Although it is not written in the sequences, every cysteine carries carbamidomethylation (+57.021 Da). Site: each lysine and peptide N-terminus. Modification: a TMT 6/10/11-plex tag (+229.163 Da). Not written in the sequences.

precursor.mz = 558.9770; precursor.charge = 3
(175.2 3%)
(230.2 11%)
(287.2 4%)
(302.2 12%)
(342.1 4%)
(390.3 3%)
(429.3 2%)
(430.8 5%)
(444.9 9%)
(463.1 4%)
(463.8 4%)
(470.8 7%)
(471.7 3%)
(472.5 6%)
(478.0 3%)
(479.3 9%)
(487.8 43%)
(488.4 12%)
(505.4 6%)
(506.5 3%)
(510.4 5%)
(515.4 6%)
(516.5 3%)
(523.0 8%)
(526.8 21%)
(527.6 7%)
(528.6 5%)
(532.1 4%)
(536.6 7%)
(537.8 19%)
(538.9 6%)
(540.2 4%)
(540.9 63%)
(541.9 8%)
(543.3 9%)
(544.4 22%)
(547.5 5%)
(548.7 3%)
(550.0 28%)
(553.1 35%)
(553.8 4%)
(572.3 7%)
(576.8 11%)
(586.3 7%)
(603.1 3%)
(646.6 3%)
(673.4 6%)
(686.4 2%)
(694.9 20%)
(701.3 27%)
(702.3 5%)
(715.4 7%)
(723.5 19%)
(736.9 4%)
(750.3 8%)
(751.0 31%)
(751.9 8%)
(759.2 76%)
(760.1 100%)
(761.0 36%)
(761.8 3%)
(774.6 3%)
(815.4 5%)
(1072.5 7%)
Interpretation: GPSTENQEAKR
Confidence: 99%
Mods: only the fixed ones | Cleavages seen: 8 of 10 | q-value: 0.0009 | Organism: Rattus norvegicus | Observed mass: 1673.909 Da | Stretches of unproven order: T4-E5, A9-K10
Fragment matches: 175.2 y(1) | 287.2 b(1) | 302.2 y(3)^2 | 430.8 y(5)^2 | 472.5 b(7)^2 | 487.8 y(6)^2 | 515.4 y(2)-17 | 543.3 y(7)-18^2 | 544.4 a(4) | 553.1 precursor-18^3 | 603.1 y(8)^2 | 646.6 y(9)^2 | 694.9 y(10)^2 | 701.3 b(5) | 702.3 b(5) isotope | 715.4 y(4)-17 | 751.0 b(10)^2 | 815.4 b(6) | 1072.5 b(8)

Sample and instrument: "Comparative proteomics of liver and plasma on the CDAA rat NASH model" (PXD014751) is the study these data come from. Species of origin: Rattus norvegicus. Experimental condition: strain: Han Wistar (RjHan:WI); time: 12 weeks on diet; diet: CDAA and CSAA animals mixed in one TMT plex. Peptides were generated by digestion with trypsin. The instrument in this experiment was Orbitrap Fusion Lumos; ions were fragmented by CID. Fragment masses are of low resolution, good to about 0.5 m/z.